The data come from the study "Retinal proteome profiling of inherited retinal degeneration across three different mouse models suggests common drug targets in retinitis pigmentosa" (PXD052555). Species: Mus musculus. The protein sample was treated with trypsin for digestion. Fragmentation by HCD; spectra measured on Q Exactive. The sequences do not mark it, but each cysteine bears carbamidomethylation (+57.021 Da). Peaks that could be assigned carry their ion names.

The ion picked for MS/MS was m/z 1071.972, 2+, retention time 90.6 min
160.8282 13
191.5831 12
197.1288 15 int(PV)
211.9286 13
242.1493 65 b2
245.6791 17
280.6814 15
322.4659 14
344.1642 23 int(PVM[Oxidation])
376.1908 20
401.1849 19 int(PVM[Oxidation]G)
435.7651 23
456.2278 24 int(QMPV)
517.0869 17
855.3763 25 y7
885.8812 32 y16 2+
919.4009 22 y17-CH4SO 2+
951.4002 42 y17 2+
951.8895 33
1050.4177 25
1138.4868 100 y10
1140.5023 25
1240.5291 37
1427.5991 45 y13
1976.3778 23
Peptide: LQMPVM[Oxidation]GMTPADDFCQGTK
Est. probability: 85%
Competing matches: nothing close
Mods: oxidation on M6
Elemental formula: C89H143N23O30S4
Cleavages seen: 5 of 18
Protein: Dihydropyrimidinase-related protein 4 (Dpysl4, O35098)
Residues: 76-94
Precursor neutral mass: 2141.929 Da
Residues the ladder does not order: L1-Q2, P4-M6, G7-T9, P10-D12, D13-K19